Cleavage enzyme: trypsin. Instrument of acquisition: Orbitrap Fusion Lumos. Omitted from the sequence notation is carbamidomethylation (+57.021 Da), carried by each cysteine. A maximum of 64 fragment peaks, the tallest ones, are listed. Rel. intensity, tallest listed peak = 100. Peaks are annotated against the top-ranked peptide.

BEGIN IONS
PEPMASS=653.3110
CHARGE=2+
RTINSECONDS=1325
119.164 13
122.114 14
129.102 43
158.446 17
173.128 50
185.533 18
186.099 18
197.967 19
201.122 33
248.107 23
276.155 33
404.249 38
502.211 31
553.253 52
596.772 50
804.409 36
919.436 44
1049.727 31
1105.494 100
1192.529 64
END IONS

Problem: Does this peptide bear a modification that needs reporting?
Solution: Modified: yes (deamidation on N5).

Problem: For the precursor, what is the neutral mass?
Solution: 1304.607 Da; that is (m/z − 1.00728) times 2.

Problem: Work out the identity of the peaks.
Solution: 276.155 [y2+]; 404.249 [y3+]; 804.409 [y7+]; 919.436 [y8+]; 1105.494 [y10+]; 553.253 [y10++]; 1192.529 [y11+]; 596.772 [y11++]; 201.122 [b2+]; 502.211 [b5+]; 173.128 [a2+]

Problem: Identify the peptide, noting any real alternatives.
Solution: LSGEN[+0.9840]GDEVKKE
How sure: confident